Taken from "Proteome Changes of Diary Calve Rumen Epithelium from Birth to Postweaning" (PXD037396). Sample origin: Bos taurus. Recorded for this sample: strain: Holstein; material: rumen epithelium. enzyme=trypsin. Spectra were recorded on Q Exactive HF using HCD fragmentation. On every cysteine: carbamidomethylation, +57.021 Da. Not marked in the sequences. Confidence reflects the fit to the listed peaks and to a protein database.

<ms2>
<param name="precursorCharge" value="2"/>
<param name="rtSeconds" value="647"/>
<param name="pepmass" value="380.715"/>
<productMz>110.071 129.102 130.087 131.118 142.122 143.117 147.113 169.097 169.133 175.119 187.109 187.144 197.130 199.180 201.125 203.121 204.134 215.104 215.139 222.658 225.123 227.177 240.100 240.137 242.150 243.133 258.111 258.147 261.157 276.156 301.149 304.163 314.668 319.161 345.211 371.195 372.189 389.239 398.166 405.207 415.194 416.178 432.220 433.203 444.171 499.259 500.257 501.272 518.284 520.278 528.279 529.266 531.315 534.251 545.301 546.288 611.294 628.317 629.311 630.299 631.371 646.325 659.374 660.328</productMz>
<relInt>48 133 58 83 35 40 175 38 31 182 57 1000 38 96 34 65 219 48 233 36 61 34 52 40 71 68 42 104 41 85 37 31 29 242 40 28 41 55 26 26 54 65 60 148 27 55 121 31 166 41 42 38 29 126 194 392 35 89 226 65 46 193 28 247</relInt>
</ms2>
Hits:
1. EIKEGGK - near certain
Elemental formula: C32H57N9O12 | Protein: StAR-related lipid transfer protein 9 (STARD9, A0A3Q1MJN2) | Protein positions: 17-23 | Organism: Bos taurus | Measured neutral mass: 759.415 Da
Peak assignments: [(129.102, "y1-H2O"), (130.087, "y1-NH3"), (147.113, "y1"), (187.109, "y2-NH3"), (204.134, "y2"), (215.139, "a2"), (225.123, "b2-H2O"), (243.133, "b2"), (261.157, "y3"), (372.189, "y4-H2O"), (501.272, "y5-NH3"), (518.284, "y5"), (631.371, "y6")]